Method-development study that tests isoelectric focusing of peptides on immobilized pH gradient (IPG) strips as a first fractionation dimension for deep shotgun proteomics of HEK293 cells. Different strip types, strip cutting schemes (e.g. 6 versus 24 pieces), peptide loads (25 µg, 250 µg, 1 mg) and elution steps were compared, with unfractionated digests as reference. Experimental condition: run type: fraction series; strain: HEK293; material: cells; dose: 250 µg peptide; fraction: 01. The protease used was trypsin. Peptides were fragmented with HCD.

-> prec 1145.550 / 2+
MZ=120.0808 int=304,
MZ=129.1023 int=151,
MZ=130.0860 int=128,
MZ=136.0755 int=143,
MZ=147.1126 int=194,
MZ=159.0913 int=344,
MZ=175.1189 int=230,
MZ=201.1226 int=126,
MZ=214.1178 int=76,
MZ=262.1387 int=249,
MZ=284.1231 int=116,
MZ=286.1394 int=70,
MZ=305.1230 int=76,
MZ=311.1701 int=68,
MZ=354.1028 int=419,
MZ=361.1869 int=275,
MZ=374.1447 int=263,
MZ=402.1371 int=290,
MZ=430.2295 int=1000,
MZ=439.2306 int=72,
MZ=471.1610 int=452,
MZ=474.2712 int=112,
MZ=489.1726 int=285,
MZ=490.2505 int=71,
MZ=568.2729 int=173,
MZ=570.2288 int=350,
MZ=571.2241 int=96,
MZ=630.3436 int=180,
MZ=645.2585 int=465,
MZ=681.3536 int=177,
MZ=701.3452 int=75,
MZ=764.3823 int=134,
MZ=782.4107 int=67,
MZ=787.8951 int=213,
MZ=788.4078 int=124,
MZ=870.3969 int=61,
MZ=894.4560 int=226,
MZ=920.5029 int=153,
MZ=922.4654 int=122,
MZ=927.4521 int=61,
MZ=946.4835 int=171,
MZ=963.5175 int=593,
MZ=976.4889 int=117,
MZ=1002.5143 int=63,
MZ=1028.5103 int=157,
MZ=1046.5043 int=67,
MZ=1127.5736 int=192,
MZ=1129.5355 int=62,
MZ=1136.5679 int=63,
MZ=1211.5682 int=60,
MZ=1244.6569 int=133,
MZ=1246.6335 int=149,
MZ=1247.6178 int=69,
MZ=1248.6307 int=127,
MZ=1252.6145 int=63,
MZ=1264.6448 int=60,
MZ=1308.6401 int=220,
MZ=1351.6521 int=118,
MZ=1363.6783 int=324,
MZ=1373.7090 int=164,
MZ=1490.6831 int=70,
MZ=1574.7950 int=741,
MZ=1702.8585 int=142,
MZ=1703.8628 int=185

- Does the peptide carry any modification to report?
  Yes. To report: carbamylation on the N-terminus.

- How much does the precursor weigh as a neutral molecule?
  2289.085 Da, found by subtracting 1.00728 from the m/z and multiplying the difference by 2.

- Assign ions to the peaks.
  {"129.1023": "y1-18", "130.0860": "y1-17", "136.0755": "Y immonium", "147.1126": "y1", "159.0913": "W immonium", "201.1226": "internal-TV", "214.1178": "internal-GGV", "262.1387": "y2", "284.1231": "internal-PAD", "311.1701": "internal-PGGV", "374.1447": "a3", "402.1371": "b3", "430.2295": "y4", "439.2306": "internal-PGGVQ", "471.1610": "b4-18", "489.1726": "b4", "568.2729": "internal-PGGVQE", "570.2288": "b5-18", "630.3436": "y6", "645.2585": "b6", "787.8951": "y15^2", "894.4560": "y8", "1136.5679": "y10", "1246.6335": "y11-18", "1247.6178": "y11-17", "1264.6448": "y11", "1574.7950": "y15", "1702.8585": "y17", "1703.8628": "y17 iso1"}

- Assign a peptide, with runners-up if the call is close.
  {"(carb)-GDWSVGAPGGVQEITYTVPADK": "near certain"}

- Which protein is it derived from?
  Far upstream element-binding protein 3 (FUBP3, Q96I24), residues 344 to 365.

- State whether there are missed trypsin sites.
  Missed cleavages: none.

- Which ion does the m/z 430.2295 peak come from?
  m/z 430.2295: y4, the last 4 residues (PADK), charge 1+.